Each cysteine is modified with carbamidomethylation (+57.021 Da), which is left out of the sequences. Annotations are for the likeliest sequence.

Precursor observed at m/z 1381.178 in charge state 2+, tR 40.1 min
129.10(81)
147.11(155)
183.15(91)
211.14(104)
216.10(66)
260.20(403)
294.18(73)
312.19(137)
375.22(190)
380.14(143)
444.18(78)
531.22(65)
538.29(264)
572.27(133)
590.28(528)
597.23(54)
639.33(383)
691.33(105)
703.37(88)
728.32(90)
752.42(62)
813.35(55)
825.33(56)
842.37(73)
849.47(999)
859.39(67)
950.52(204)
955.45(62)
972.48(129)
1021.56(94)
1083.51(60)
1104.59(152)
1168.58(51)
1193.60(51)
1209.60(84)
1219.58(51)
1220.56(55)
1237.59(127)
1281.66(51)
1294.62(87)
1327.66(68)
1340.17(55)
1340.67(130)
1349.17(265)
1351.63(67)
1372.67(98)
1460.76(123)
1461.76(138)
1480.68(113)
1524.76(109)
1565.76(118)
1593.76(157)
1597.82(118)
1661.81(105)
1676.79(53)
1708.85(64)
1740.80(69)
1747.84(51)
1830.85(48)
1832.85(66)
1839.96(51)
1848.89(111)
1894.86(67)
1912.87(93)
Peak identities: 147.11 [y1 +K], 260.20 [y2 +I], 375.22 [y3 +D], 538.29 [y4 +Y], 639.33 [y5 +T], 752.42 [y6 +L], 849.47 [y7 +P], 950.52 [y8 +T], 1021.56 [y9 +A], 1168.58 [y10 +M(+15.99)], 1524.76 [y14], 1661.81 [y15 +H], 216.10 [b2 +TN], 444.18 [b4 +NN], 531.22 [b5 +S], 859.39 [b8 +TLN], 972.48 [b9 +L], 1237.59 [b11 +QH], 1294.62 [b12 +G], 1351.63 [b13 +G], 1480.68 [b14 +E], 1593.76 [b15 +I], 1740.80 [b16 +M(+15.99)], 1912.87 [b18 +AT], 129.10 [y1-H2O], 1104.59 [y10-CH4SO], 1460.76 [y14-CH4SO], 1597.82 [y15-CH4SO], 728.32 [b7-NH3], 842.37 [b8-NH3], 955.45 [b9-NH3], 1083.51 [b10-NH3], 1219.58 [b11-H2O], 1220.56 [b11-NH3], 1676.79 [b16-CH4SO], 1747.84 [b17-CH4SO], 1848.89 [b18-CH4SO], 1894.86 [b18-H2O], 1209.60 [a11], 1565.76 [a15], 1349.17 [p-CH4SO 2+], 1372.67 [p-NH3 2+], 183.15 [internal-PL-CO], 211.14 [internal-PL], 294.18 [internal-TPL-H2O], 312.19 [internal-TPL], 380.14 [internal-TYD], 590.28 [internal-PLTYD], 703.37 [internal-PLTYDI], 1461.76 [y14-CH4SO M+1]
Best candidate: TNNNSTLNLQHGGEIM(+15.99)ATPLTYDIK, probability 99%
Theoretical neutral mass: 2760.3389 Da | Intensity explained: 88% | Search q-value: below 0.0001 | Observed mass: 2760.341 Da | Residues whose order the peaks leave open: T1-N2, T6-N8

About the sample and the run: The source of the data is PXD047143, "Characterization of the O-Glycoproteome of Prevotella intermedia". The sample was prepared from Prevotella intermedia ATCC 25611 = DSM 20706. Sample details: strain: ATCC 25611. The digestion used trypsin. Mass spectrometer used: Orbitrap Fusion Lumos.